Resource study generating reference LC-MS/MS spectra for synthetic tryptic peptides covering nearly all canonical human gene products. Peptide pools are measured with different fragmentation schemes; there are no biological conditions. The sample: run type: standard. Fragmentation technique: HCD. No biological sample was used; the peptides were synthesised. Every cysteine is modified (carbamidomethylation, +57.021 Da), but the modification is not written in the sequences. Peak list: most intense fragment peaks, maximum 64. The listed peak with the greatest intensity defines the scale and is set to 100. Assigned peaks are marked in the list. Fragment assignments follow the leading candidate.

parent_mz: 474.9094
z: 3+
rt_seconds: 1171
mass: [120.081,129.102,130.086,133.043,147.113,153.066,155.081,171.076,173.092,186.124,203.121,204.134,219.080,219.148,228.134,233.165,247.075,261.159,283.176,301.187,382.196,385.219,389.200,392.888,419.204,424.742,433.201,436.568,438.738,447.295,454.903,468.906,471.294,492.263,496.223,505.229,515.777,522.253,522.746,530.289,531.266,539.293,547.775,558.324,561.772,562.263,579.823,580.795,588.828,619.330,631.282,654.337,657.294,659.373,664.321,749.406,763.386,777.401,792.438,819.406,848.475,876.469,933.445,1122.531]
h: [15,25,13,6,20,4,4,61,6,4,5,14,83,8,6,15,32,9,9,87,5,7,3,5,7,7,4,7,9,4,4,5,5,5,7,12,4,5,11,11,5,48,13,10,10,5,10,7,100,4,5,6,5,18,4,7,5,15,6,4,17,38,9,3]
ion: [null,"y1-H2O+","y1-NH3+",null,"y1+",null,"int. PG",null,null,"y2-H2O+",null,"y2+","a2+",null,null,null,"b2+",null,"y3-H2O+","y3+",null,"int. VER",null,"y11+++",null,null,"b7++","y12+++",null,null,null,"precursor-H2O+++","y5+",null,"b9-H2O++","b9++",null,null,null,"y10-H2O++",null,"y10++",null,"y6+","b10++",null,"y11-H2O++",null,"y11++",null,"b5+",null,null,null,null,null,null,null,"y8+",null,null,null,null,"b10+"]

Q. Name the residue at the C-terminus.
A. That is lysine (K).

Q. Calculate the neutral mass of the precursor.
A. The neutral mass is 1421.706 Da, from (m/z − 1.00728) × 3.

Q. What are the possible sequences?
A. DMVERPHSGLPGK
Assignment confidence: 0.99
Competing matches: -